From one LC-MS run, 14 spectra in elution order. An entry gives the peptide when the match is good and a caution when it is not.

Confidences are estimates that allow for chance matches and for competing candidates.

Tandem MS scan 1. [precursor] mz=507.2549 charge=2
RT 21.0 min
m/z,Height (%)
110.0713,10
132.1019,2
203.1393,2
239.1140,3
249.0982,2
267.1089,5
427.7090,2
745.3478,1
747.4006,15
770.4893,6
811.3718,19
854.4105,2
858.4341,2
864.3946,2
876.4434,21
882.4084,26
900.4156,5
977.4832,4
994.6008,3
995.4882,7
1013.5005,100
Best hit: none found

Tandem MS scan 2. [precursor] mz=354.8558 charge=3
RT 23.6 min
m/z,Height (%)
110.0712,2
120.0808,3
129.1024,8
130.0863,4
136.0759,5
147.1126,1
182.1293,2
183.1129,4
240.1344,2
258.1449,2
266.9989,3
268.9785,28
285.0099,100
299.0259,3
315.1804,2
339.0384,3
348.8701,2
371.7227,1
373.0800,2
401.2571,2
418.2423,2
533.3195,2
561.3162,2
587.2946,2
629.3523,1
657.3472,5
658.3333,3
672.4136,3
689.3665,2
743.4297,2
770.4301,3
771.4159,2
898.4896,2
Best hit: none found

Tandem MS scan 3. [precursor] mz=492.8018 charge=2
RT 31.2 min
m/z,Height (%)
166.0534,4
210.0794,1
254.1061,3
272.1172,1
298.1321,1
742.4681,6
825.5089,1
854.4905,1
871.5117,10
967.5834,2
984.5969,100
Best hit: no reliable match

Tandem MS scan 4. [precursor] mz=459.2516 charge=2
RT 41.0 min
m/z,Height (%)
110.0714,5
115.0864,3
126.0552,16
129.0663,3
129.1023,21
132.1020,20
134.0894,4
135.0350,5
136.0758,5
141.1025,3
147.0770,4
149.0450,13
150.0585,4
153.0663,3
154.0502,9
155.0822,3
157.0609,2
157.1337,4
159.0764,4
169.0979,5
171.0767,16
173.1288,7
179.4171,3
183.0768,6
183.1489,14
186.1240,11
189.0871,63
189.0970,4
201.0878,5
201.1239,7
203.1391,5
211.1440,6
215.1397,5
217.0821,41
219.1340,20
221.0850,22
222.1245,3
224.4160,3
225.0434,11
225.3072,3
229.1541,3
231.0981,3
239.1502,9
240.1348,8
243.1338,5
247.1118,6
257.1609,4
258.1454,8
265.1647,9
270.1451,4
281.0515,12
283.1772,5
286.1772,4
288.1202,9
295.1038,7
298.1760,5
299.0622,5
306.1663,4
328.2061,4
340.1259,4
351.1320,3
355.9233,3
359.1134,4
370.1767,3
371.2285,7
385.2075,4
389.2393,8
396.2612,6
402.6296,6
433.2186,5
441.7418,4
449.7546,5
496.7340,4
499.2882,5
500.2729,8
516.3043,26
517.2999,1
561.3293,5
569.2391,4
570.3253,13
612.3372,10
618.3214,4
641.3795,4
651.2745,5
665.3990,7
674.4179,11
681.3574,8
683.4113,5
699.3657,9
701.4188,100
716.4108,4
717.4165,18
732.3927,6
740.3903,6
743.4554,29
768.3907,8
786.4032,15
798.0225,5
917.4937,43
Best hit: SEGKPISSL (prob. 90%)
PTMs: none | Elemental formula: C39H68N10O15 | Share of listed intensity explained: 43% | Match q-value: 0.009 | Organism: Homo sapiens
Assignments: 701.4188 [y7] | 189.0871 [a2] | 917.4937 [precursor] | 217.0821 [b2] | 516.3043 [y5] | 219.1340 [y2] | 132.1020 [y1] | 786.4032 [b8] | 612.3372 [b6] | 699.3657 [b7] | 768.3907 [b8-H2O] | 681.3574 [b7-H2O] | 201.1239 [y2-H2O] | 396.2612 [int GKPI] | 683.4113 [y7-H2O] | 283.1772 [int GKP] | 298.1760 [int PIS] | 385.2075 [int PISS] | 306.1663 [y3]

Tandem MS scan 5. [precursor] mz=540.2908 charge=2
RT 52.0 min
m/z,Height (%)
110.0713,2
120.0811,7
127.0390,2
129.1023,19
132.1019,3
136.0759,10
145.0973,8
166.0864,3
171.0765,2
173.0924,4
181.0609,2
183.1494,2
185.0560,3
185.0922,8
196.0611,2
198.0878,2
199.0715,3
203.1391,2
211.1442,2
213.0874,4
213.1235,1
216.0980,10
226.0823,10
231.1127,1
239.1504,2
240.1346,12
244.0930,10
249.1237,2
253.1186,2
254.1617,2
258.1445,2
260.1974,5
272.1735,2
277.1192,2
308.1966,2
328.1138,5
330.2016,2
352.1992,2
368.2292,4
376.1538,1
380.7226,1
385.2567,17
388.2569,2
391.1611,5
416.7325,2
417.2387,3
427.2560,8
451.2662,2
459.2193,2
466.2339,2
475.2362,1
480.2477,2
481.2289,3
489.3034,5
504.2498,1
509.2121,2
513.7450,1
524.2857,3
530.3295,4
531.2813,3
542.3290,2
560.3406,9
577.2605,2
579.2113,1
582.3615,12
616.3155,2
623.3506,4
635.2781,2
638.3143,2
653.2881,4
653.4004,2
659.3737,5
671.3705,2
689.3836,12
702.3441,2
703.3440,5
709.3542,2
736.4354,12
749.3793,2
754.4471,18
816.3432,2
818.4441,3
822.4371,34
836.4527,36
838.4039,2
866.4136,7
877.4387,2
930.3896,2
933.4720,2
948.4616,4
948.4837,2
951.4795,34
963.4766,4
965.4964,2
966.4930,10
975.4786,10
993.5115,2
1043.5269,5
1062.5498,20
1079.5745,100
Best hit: KEYEIERL (prob. 90%)
PTMs: none | Elemental formula: C48H78N12O16 | Share of listed intensity explained: 34%
Assignments: 1079.5745 [precursor] | 822.4371 [y6] | 951.4795 [y7] | 240.1346 [b2-H2O] | 136.0759 [immonium Y] | 659.3737 [y5] | 530.3295 [y4] | 531.2813 [precursor-H2O^2] | 132.1019 [y1] | 258.1445 [b2] | 933.4720 [y7-H2O] | 466.2339 [b7-NH3^2] | 948.4837 [b7]
Further peaks fit a co-eluting peptide: NEFEATQKL [z=2] - 244.0930 [b2] | 260.1974 [y2] | 388.2569 [y3] | 391.1611 [b3] | 489.3034 [y4] | 560.3406 [y5] | 689.3836 [y6] | 836.4527 [y7] | 965.4964 [y8]

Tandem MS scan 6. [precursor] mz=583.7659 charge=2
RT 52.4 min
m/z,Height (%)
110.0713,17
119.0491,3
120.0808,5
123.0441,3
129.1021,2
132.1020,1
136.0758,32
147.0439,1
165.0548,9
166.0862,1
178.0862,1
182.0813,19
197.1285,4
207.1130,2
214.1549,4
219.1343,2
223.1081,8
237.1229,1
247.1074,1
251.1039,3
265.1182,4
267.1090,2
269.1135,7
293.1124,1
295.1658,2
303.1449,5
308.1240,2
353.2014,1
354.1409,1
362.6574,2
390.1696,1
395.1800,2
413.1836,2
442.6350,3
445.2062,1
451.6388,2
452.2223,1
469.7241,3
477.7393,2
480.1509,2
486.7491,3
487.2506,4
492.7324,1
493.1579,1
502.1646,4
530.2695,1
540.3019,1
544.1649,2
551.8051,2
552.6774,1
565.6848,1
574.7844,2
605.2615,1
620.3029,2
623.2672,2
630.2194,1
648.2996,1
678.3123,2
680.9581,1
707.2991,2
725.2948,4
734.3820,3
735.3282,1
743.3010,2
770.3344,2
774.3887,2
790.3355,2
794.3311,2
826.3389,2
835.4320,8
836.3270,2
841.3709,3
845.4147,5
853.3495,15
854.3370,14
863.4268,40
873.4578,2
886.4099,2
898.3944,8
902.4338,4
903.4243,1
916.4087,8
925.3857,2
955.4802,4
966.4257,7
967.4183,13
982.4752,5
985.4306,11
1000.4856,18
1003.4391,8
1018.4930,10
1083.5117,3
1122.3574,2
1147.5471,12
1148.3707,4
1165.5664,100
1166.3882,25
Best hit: unidentified
Part of the spectrum fits: YSDKEFAGSY [z=2] - 182.0813 [y1] | 251.1039 [b2] | 269.1135 [y2] | 623.2672 [b5] | 770.3344 [b6] | 841.3709 [b7] | 898.3944 [b8] | 916.4087 [y8] | 985.4306 [b9] | 1003.4391 [y9]

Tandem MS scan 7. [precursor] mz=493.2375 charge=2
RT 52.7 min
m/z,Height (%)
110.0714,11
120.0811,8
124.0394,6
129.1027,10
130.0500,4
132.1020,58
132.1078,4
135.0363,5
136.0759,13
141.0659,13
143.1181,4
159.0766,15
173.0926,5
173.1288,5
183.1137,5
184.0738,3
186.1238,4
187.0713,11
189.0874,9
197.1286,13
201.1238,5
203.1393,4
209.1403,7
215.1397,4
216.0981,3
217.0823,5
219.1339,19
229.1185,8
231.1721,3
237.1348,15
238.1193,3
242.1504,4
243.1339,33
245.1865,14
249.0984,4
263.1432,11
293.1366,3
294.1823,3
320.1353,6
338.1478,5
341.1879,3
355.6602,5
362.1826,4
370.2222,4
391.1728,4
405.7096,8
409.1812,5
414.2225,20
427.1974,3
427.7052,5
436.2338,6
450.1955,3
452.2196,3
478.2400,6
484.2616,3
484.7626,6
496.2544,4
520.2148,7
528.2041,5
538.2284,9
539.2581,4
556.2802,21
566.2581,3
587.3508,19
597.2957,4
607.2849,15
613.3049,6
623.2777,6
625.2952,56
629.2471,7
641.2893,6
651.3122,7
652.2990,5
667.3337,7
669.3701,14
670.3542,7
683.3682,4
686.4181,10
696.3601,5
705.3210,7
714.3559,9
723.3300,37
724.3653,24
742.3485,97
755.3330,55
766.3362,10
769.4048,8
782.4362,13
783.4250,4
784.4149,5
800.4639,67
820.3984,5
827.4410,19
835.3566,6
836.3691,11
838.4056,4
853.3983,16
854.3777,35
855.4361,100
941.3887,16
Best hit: KDYTSGAML (prob. 75%)
Assignments: 742.3485 [y7] | 132.1020 [y1] | 723.3300 [b7] | 854.3777 [b8] | 136.0759 [immonium Y] | 836.3691 [b8-H2O] | 263.1432 [y2] | 705.3210 [b7-H2O] | 478.2400 [y5] | 652.2990 [b6] | 216.0981 [int SGA]
Further peaks fit a co-eluting peptide: GENVRGELL [z=2] - 187.0713 [b2] | 245.1865 [y2] | 587.3508 [y5] | 613.3049 [b6] | 800.4639 [y7] | 855.4361 [b8]

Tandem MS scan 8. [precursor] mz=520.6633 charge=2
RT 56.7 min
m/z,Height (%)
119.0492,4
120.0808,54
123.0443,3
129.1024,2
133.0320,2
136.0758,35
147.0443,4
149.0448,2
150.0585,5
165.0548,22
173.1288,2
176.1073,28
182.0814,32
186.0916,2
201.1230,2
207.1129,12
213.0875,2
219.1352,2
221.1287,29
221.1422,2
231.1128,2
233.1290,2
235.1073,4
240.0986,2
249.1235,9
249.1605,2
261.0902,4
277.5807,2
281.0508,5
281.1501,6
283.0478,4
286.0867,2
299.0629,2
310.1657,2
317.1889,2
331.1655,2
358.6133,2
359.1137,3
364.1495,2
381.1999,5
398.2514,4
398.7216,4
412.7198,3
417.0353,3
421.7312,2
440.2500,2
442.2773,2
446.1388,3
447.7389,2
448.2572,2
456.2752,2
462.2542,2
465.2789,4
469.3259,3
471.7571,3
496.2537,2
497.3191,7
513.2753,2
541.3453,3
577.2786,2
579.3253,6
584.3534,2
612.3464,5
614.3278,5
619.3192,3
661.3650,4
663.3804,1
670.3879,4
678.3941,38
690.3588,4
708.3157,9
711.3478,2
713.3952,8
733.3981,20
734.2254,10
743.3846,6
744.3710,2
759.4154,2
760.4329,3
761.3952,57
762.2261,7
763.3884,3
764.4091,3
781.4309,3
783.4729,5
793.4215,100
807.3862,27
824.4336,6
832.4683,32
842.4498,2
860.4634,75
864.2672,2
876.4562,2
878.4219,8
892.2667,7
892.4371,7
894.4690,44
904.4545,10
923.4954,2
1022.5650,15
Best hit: unidentified
Part of the spectrum fits: FTDVRAAVY [z=2] - 182.0814 [y1] | 249.1235 [b2] | 281.1501 [y2] | 364.1495 [b3] | 579.3253 [y5] | 619.3192 [b5] | 678.3941 [y6] | 690.3588 [b6] | 761.3952 [b7] | 793.4215 [y7] | 860.4634 [b8] | 894.4690 [y8]

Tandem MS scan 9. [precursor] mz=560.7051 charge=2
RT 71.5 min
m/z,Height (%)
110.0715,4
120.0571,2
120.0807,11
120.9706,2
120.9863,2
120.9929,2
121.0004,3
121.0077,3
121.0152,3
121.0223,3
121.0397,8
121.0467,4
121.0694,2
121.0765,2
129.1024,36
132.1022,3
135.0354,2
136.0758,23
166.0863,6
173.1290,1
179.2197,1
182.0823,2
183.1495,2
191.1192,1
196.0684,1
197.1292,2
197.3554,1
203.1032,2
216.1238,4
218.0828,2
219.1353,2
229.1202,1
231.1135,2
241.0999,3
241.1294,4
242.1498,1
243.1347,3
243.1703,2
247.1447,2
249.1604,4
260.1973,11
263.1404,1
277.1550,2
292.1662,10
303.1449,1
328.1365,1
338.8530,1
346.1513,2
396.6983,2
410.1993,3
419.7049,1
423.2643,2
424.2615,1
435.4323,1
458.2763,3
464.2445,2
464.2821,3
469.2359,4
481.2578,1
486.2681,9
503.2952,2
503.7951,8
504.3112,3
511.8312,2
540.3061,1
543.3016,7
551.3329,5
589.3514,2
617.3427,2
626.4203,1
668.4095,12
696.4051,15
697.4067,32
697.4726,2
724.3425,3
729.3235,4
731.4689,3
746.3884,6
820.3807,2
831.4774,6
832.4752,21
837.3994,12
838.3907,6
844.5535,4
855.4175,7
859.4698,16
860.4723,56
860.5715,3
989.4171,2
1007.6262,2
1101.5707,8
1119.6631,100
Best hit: unassigned

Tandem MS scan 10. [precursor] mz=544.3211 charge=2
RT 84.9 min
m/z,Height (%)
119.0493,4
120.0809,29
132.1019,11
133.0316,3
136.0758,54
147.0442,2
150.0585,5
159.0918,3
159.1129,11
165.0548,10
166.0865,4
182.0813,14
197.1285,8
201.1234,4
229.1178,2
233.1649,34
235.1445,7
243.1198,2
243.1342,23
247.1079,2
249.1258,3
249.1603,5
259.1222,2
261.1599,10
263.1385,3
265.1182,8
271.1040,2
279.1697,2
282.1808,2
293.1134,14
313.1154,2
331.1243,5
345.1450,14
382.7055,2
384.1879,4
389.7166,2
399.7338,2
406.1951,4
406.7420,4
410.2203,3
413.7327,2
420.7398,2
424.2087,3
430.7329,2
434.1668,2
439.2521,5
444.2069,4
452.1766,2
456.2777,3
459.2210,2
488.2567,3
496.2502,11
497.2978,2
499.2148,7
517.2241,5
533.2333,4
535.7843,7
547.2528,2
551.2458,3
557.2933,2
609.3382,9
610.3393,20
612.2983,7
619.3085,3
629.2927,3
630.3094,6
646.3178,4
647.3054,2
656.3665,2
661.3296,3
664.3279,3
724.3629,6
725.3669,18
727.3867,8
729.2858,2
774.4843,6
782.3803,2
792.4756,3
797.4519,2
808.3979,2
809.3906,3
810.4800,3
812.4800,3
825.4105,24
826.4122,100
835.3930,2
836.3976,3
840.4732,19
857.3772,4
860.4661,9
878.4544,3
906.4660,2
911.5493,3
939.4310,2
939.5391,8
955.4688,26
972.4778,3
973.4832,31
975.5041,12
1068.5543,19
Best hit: unassigned
Part of the spectrum fits: IFTDLSSRF [z=2] - 166.0865 [y1] | 261.1599 [b2] | 496.2502 [y4] | 609.3382 [y5] | 724.3629 [y6] | 825.4105 [y7] | 972.4778 [y8]

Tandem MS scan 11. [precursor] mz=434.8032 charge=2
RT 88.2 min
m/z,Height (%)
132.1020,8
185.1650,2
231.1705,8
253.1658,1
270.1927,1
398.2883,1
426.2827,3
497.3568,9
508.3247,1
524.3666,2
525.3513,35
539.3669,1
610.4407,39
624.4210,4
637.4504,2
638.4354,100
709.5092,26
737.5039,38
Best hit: IRGVVIVL (prob. 95%)
PTMs: none | Elemental formula: C41H77N11O9 | Share of listed intensity explained: 96% | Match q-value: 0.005 | Organism: Homo sapiens
Assignments: 638.4354 [b6] | 610.4407 [a6] | 737.5039 [b7] | 525.3513 [b5] | 709.5092 [a7] | 497.3568 [a5] | 231.1705 [y2] | 132.1020 [y1] | 426.2827 [b4] | 253.1658 [b2-NH3] | 508.3247 [b5-NH3] | 398.2883 [a4] | 270.1927 [b2]

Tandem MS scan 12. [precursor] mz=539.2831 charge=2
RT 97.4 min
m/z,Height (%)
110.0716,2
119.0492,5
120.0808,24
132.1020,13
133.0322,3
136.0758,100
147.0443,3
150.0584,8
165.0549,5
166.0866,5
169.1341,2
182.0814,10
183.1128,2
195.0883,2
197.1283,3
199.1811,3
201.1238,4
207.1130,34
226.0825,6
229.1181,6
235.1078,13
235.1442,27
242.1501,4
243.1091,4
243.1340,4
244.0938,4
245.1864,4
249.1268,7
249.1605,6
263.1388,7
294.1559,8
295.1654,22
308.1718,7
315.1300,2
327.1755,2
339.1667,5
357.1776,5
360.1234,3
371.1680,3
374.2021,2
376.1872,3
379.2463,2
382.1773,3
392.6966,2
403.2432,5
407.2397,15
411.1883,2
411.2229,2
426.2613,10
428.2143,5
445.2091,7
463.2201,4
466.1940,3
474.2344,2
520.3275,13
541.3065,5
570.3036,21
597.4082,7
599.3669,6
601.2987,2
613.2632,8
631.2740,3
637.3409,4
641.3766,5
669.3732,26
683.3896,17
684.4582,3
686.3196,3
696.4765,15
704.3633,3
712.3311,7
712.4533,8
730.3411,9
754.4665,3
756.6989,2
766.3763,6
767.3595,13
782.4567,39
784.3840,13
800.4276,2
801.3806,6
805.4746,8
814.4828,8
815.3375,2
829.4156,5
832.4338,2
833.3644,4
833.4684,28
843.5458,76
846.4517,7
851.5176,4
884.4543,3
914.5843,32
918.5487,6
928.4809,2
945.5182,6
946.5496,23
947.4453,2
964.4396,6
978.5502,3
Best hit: IDFSLQNQL (prob. 75%)
Assignments: 120.0808 [immonium F] | 132.1020 [y1] | 445.2091 [b4-H2O] | 801.3806 [b7-NH3] | 229.1181 [b2] | 357.1776 [y3-NH3] | 463.2201 [b4] | 242.1501 [y2-H2O] | 243.1340 [y2-NH3] | 201.1238 [a2] | 376.1872 [b3] | 704.3633 [b6] | 947.4453 [y8-NH3] | 374.2021 [y3]
Further peaks fit a co-eluting peptide: YAFVRPVIL [z=2] - 235.1078 [b2] | 245.1864 [y2] | 382.1773 [b3] | 597.4082 [y5] | 696.4765 [y6] | 833.4684 [b7] | 843.5458 [y7] | 914.5843 [y8] | 946.5496 [b8]

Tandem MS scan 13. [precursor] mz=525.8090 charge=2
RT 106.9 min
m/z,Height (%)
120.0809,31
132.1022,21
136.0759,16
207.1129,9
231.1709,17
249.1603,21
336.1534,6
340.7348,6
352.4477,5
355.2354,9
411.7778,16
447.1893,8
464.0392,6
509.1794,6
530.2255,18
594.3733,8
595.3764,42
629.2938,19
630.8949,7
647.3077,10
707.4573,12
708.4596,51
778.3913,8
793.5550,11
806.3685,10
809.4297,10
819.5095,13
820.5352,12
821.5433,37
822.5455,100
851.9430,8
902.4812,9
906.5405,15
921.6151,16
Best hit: no confident match

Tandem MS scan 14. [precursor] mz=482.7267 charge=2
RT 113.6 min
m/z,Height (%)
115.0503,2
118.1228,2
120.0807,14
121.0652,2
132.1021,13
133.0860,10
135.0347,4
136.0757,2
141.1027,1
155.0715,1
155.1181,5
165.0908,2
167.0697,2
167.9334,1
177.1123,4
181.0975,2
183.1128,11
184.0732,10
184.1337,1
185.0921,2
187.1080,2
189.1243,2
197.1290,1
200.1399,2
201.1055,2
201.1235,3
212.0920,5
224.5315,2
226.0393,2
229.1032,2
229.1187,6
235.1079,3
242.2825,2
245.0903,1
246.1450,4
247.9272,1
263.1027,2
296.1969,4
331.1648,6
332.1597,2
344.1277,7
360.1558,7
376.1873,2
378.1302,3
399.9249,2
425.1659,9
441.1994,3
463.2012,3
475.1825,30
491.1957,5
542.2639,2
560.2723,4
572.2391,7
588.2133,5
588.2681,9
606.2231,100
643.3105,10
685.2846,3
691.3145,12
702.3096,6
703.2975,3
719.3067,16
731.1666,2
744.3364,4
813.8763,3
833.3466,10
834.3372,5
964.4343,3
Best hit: MPDFDLNL (prob. 90%)
PTMs: none | Elemental formula: C43H65N9O14S | Share of listed intensity explained: 62% | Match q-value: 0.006 | Organism: Homo sapiens
Assignments: 606.2231 [b5] | 475.1825 [int PDFD] | 719.3067 [b6] | 120.0807 [immonium F] | 132.1021 [y1] | 691.3145 [a6] | 833.3466 [b7] | 588.2681 [int PDFDL] | 344.1277 [b3] | 360.1558 [int PDF] | 229.1187 [y2-NH3] | 702.3096 [int PDFDLN] | 491.1957 [b4] | 588.2133 [b5-H2O] | 246.1450 [y2] | 378.1302 [int DFD] | 235.1079 [int DF-CO] | 463.2012 [a4] | 263.1027 [int DF] | 229.1032 [b2] | 376.1873 [int FDL] | 201.1055 [a2]

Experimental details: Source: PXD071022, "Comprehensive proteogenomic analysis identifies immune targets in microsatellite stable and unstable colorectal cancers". Organism: Homo sapiens. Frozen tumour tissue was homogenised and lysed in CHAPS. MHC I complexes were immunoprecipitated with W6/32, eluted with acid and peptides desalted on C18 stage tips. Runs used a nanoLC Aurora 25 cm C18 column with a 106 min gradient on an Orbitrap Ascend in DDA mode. Take into account that no protease digestion was applied to these peptides. Acquired on Orbitrap Ascend.